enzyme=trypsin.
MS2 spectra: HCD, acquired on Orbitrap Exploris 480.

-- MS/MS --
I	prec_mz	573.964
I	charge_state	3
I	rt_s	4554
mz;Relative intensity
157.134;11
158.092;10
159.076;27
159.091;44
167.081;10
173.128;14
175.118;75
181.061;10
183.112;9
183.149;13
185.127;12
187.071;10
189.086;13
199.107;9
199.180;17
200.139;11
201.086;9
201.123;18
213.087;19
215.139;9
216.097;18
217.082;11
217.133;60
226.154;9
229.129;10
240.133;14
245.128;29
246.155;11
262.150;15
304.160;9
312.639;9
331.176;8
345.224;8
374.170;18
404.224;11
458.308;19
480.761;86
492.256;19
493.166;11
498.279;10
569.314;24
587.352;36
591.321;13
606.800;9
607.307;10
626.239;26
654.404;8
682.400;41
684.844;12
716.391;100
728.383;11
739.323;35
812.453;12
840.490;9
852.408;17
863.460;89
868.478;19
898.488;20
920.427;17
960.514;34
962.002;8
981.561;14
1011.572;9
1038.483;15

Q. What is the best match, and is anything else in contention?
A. RVNQAIWLLC(cys)TGAR
How sure: 90%
Could also be: -

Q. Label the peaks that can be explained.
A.
mz,ion
158.092,y1-NH3+
159.091,imm W
175.118,y1+
229.129,y2-NH3+
246.155,y2+
404.224,y4+
498.279,b4+
569.314,b5+
626.239,y5+
654.404,a6+
682.400,b6+
739.323,y6+
852.408,y7+
868.478,b7+
981.561,b8+
1038.483,y8+

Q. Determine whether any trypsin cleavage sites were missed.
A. 1 in total, after R1.

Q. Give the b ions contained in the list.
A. b4, b5, b6, b7 and b8.